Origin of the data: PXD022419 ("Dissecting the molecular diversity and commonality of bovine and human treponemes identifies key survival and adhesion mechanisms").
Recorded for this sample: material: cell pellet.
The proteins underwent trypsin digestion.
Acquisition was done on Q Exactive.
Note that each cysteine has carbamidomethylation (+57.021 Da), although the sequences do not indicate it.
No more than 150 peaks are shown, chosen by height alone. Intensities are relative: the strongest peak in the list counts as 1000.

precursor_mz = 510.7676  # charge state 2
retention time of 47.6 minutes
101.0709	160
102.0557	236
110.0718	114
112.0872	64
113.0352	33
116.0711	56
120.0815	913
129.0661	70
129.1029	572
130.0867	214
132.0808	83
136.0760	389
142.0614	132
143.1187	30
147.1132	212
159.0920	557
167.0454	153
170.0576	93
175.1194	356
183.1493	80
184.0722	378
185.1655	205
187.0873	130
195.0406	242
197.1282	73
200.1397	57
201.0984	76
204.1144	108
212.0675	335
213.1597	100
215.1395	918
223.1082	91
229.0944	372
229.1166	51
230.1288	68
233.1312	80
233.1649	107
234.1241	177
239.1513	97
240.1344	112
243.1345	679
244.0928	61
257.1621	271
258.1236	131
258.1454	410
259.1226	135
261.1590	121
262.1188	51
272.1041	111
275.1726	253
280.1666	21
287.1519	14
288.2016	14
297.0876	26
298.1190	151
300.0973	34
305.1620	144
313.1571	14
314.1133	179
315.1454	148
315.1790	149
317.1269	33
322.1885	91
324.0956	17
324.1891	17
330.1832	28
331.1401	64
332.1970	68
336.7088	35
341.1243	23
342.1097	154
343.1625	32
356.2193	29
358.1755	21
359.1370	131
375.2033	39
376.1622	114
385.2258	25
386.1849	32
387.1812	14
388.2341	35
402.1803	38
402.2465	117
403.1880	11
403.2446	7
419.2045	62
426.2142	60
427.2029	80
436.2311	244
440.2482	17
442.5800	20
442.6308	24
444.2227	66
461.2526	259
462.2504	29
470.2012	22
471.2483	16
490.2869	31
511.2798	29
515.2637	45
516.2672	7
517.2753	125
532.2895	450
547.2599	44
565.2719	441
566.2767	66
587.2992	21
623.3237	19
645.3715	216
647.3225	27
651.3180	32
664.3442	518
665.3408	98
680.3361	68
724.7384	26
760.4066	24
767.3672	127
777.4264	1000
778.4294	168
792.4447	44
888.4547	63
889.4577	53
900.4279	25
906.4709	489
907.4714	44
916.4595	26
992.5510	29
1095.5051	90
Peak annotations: 147.1132 -> y1 +K; 275.1726 -> y2 +Q; 461.2526 -> y3 +W; 532.2895 -> y4 +A; 645.3715 -> y5 +L; 792.4447 -> y6 +F; 229.0944 -> b2 +NN; 376.1622 -> b3 +F; 129.1029 -> y1-H2O; 130.0867 -> y1-NH3; 257.1621 -> y2-H2O; 258.1454 -> y2-NH3; 444.2227 -> y3-NH3; 515.2637 -> y4-NH3; 212.0675 -> b2-NH3; 359.1370 -> b3-NH3; 201.0984 -> a2; 332.1970 -> int FLA; 375.2033 -> int NFL; 386.1849 -> int AWQ; 101.0709 -> immonium Q; 120.0815 -> immonium F; 159.0920 -> immonium W; 516.2672 -> y4-NH3 13C
Top candidate: NNFLAWQK
Confidence in the match: 99%
Mods: none; Molecular formula: C48H69N13O12; Calculated monoisotopic mass: 1019.5189 Da; Mass error: +1.7 ppm; Intensity explained: 32%; Cleavages seen: 6 of 7; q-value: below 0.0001; Order not fixed by the main ion series: none
Probable co-eluting peptide: IELVENFR [z=2] - 175.1194 -> y1; 243.1345 -> b2; 322.1885 -> y2; 356.2193 -> b3; 436.2311 -> y3; 565.2719 -> y4; 664.3442 -> y5; 777.4264 -> y6; 906.4709 -> y7